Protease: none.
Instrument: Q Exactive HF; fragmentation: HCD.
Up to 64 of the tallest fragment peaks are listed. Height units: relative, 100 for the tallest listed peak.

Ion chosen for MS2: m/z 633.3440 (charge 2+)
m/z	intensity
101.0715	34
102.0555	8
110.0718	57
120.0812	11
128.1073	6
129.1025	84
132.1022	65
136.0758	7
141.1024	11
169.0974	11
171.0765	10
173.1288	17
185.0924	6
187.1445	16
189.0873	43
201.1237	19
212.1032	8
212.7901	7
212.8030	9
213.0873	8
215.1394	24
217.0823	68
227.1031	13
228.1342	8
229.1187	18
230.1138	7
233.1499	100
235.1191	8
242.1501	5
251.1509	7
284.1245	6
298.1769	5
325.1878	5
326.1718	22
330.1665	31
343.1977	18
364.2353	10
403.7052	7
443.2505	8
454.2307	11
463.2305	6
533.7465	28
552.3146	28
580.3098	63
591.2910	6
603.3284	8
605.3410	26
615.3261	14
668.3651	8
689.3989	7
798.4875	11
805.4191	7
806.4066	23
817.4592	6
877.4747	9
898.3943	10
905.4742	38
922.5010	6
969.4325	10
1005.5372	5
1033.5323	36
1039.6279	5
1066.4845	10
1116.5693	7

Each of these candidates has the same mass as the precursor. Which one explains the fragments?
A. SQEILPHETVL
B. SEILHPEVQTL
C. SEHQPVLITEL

Pick B, SEILHPEVQTL.

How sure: almost certain
Assigned peaks: {"233.1499": "y2", "217.0823": "b2", "132.1022": "y1", "580.3098": "b5", "110.0718": "imm(H)", "189.0873": "a2", "905.4742": "b8", "1033.5323": "b9", "101.0715": "imm(Q)", "330.1665": "b3", "552.3146": "a5", "215.1394": "y2-H2O", "806.4066": "b7", "326.1718": "internal PEV", "201.1237": "internal EV-CO", "229.1187": "internal EV", "343.1977": "y3-H2O", "227.1031": "internal PE", "454.2307": "internal PEVQ", "364.2353": "internal ILH", "877.4747": "a8", "102.0555": "imm(E)", "668.3651": "y6-H2O", "228.1342": "internal VQ", "212.1032": "internal QT-H2O", "235.1191": "internal HP", "443.2505": "b4", "251.1509": "internal LH", "1116.5693": "b10-H2O", "805.4191": "y7-H2O", "403.7052": "b7^2+", "230.1138": "internal QT", "463.2305": "internal HPEV", "1005.5372": "a9"}